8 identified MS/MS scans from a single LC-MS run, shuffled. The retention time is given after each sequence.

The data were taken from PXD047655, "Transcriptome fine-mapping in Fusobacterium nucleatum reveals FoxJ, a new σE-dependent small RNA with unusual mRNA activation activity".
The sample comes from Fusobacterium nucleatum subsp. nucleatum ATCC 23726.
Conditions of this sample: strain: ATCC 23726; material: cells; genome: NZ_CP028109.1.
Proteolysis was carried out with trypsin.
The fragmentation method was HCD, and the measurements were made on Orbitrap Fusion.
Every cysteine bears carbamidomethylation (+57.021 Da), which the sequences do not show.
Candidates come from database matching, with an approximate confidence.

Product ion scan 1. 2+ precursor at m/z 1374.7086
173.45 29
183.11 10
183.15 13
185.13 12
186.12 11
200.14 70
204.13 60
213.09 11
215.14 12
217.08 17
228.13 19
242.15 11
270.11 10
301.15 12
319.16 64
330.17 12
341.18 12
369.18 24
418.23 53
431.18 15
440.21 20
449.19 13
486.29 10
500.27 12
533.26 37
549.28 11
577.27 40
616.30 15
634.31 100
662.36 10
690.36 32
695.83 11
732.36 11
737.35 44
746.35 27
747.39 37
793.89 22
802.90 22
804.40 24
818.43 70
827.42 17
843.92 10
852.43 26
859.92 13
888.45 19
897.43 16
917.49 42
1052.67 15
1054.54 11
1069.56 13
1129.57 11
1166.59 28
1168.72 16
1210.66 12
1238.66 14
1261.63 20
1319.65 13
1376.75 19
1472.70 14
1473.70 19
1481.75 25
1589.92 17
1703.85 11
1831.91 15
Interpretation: NIPN(deam)GVAHIHSTFNNTIVAITDVDGK [strong]
Peak annotations: 204.13 y2; 319.16 y3; 418.23 y4; 533.26 y5; 634.31 y6; 747.39 y7; 818.43 y8; 228.13 b2; 440.21 b4; 804.40 b8; 917.49 b9; 1054.54 b10; 859.92 b16++; 1831.91 b17; 186.12 y2-H2O; 301.15 y3-H2O; 616.30 y6-H2O; 200.14 a2; 185.13 int AI; 213.09 int PN(deam); 215.14 int TI; 217.08 int TD; 270.11 int PN(deam)G; 330.17 int ITD; 369.18 int PN(deam)GV; 431.18 int TDVD; 577.27 int PN(deam)GVAH
Retention time: 100.7 min

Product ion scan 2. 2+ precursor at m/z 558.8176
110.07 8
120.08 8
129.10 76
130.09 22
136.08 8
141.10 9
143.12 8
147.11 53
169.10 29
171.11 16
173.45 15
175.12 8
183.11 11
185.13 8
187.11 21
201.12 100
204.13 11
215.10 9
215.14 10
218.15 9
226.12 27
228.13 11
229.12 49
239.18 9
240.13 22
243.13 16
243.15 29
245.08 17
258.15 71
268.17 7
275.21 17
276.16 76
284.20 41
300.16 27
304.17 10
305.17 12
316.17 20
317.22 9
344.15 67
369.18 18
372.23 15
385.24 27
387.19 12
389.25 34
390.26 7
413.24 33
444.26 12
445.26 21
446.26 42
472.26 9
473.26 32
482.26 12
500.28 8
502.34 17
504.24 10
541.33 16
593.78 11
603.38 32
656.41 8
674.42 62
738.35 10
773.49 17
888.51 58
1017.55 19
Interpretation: VEDVATINKK [very strong]
Peak annotations: 147.11 y1; 275.21 y2; 389.25 y3; 502.34 y4; 603.38 y5; 674.42 y6; 773.49 y7; 888.51 y8; 1017.55 y9; 229.12 b2; 344.15 b3; 129.10 y1-H2O; 130.09 y1-NH3; 372.23 y3-NH3; 656.41 y6-H2O; 500.28 y9-H2O++; 201.12 a2; 385.24 int VATI; 387.19 int DVAT
Retention time: 34.4 min

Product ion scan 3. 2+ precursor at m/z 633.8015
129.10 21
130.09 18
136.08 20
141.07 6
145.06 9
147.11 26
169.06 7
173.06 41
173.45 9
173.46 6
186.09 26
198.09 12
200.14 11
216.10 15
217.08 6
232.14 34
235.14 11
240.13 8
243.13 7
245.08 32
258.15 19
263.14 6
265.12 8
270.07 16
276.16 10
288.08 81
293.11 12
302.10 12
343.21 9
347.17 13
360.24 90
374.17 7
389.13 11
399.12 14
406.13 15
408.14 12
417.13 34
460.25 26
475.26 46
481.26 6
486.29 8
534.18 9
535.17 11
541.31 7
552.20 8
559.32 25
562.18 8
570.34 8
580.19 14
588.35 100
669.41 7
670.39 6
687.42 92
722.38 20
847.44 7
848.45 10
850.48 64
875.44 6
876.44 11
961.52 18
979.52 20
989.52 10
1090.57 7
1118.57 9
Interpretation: DGDEYVLN(deam)GRK [very strong]
Peak annotations: 147.11 y1; 360.24 y3; 475.26 y4; 588.35 y5; 687.42 y6; 850.48 y7; 979.52 y8; 173.06 b2; 288.08 b3; 417.13 b4; 580.19 b5; 129.10 y1-H2O; 130.09 y1-NH3; 343.21 y3-NH3; 670.39 y6-NH3; 481.26 y8-H2O++; 270.07 b3-H2O; 399.12 b4-H2O; 562.18 b5-H2O; 145.06 a2; 389.13 a4; 552.20 a5; 217.08 int DE-CO; 235.14 int YV-CO; 245.08 int DE; 263.14 int YV; 265.12 int EY-CO; 293.11 int EY; 302.10 int GDE; 408.14 int DEY; 136.08 Y immonium
Retention time: 49.4 min

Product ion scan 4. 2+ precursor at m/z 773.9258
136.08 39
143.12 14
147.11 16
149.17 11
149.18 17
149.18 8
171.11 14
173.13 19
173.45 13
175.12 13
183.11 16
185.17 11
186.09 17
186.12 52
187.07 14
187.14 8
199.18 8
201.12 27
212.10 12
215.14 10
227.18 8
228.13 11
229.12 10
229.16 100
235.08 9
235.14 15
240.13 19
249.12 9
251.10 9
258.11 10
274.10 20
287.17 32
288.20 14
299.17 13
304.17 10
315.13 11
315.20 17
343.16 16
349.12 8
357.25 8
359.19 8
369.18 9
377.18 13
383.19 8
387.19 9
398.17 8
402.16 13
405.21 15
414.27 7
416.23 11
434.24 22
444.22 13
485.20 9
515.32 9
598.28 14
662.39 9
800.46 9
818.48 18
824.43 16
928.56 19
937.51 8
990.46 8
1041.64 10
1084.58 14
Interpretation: LSGEQTIGVFTGKPL [very strong]
Peak annotations: 229.16 y2; 357.25 y3; 414.27 y4; 515.32 y5; 662.39 y6; 818.48 y8; 201.12 b2; 387.19 b4; 183.11 b2-H2O; 240.13 b3-H2O; 369.18 b4-H2O; 598.28 b6-H2O; 173.13 a2; 359.19 a4; 274.10 int SGE; 287.17 int TGK; 304.17 int GVF; 315.13 int GEQ; 402.16 int SGEQ; 405.21 int GVFT; 434.24 int FTGK
Retention time: 93.8 min

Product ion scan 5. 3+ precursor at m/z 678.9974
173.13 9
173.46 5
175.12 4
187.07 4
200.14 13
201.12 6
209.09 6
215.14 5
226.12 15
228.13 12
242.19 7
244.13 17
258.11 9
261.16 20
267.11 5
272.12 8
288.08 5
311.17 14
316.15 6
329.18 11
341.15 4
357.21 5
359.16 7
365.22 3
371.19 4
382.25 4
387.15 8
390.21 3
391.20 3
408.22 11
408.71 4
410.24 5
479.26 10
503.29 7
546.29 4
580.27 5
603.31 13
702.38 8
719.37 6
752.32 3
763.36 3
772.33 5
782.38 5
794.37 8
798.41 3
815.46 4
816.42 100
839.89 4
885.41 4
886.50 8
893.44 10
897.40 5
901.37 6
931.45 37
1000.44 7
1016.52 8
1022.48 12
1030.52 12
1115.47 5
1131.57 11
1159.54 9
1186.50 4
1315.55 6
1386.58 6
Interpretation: LKDN(deam)GVTFHEVDAEAFNK [very strong]
Peak annotations: 261.16 y2; 408.22 y3; 479.26 y4; 794.37 y7; 893.44 y8; 1022.48 y9; 1159.54 y10; 580.27 y10++; 782.38 y14++; 839.89 y15++; 897.40 y16++; 242.19 b2; 357.21 b3; 244.13 y2-NH3; 391.20 y3-NH3; 272.12 int N(deam)GV; 288.08 int DN(deam)G; 359.16 int KDN(deam); 387.15 int DN(deam)GV
Retention time: 71.2 min

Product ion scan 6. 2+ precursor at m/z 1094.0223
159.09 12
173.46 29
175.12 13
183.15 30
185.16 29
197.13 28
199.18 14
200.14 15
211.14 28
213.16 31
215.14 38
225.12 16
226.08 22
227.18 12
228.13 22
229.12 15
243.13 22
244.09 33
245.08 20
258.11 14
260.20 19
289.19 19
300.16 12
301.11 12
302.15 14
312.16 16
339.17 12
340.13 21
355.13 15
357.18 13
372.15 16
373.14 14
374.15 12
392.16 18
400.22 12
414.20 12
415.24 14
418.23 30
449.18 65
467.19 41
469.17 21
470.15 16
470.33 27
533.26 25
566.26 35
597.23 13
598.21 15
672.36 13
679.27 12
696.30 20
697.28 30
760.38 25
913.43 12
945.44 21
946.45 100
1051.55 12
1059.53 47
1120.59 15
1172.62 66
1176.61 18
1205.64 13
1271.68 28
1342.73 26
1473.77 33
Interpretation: ENNEQVMAVLIGENLDEAAK [strong]
Peak annotations: 289.19 y3; 418.23 y4; 533.26 y5; 760.38 y7; 946.45 y9; 1059.53 y10; 1172.62 y11; 1271.68 y12; 1342.73 y13; 1473.77 y14; 244.09 b2; 200.14 y2-H2O; 400.22 y4-H2O; 226.08 b2-H2O; 340.13 b3-H2O; 469.17 b4-H2O; 470.15 b4-NH3; 597.23 b5-H2O; 598.21 b5-NH3; 696.30 b6-H2O; 697.28 b6-NH3; 185.16 int VL-CO; 199.18 int LI-CO; 213.16 int VL; 227.18 int LI; 228.13 int QV; 229.12 int LD; 245.08 int DE; 258.11 int EQ; 300.16 int IGE; 301.11 int GEN; 302.15 int VMA; 339.17 int EQV-H2O; 357.18 int EQV; 372.15 int NEQ; 414.20 int IGEN; 415.24 int MAVL
Retention time: 116.9 min

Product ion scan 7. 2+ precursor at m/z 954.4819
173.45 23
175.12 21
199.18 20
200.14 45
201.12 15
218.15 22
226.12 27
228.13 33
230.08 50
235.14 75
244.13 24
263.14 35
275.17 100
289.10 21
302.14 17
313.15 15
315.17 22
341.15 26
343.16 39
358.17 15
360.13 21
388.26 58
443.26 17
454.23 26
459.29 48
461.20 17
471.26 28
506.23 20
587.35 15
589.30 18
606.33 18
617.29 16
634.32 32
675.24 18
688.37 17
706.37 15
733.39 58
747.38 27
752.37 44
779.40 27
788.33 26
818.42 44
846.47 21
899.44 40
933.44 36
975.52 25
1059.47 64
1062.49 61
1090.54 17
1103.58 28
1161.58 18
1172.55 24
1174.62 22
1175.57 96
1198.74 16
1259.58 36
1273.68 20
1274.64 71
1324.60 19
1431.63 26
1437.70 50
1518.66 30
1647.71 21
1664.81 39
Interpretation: KN(deam)NLYVIEDACQAIGAK [strong]; or KNN(deam)LYVIEDACQAIGAK [very weak]
Too few site-determining ions to place the modification firmly.
Peak annotations, taking the likeliest candidate: 218.15 y2; 275.17 y3; 388.26 y4; 459.29 y5; 587.35 y6; 747.38 y7; 818.42 y8; 933.44 y9; 1062.49 y10; 1175.57 y11; 1274.64 y12; 1437.70 y13; 244.13 b2; 358.17 b3; 471.26 b4; 634.32 b5; 733.39 b6; 846.47 b7; 975.52 b8; 1090.54 b9; 1161.58 b10; 200.14 y2-H2O; 201.12 y2-NH3; 226.12 b2-H2O; 341.15 b3-NH3; 454.23 b4-NH3; 617.29 b5-NH3; 443.26 a4; 606.33 a5; 228.13 int NL; 230.08 int N(deam)N; 235.14 int YV-CO; 263.14 int YV; 289.10 int CQ; 343.16 int N(deam)NL; 360.13 int ACQ; 506.23 int N(deam)NLY
Retention time: 91.2 min

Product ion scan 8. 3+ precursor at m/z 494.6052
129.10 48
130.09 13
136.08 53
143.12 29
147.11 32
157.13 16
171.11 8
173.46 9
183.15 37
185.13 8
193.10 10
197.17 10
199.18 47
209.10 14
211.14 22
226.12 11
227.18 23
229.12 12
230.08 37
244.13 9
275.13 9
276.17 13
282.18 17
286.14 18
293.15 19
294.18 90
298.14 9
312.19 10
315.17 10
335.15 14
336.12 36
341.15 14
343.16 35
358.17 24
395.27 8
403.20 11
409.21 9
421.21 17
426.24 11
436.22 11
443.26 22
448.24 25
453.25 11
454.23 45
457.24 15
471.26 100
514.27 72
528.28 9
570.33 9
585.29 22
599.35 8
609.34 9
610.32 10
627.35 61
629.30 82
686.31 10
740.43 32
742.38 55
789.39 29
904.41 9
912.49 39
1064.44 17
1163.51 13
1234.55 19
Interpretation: KN(deam)NLVGLLDGYFK [strong]; or KNN(deam)LVGLLDGYFK [very weak]
Too few site-determining ions to place the modification firmly.
Peak annotations, taking the likeliest candidate: 147.11 y1; 294.18 y2; 457.24 y3; 514.27 y4; 629.30 y5; 742.38 y6; 912.49 y8; 244.13 b2; 358.17 b3; 471.26 b4; 570.33 b5; 627.35 b6; 740.43 b7; 129.10 y1-H2O; 130.09 y1-NH3; 276.17 y2-H2O; 448.24 y8-NH3++; 226.12 b2-H2O; 341.15 b3-NH3; 453.25 b4-H2O; 454.23 b4-NH3; 609.34 b6-H2O; 610.32 b6-NH3; 443.26 a4; 599.35 a6; 143.12 int GL-CO; 171.11 int GL; 199.18 int LL-CO; 227.18 int LL; 229.12 int LD; 230.08 int N(deam)N; 286.14 int LDG; 336.12 int DGY; 343.16 int N(deam)NL; 136.08 Y immonium
Retention time: 114.1 min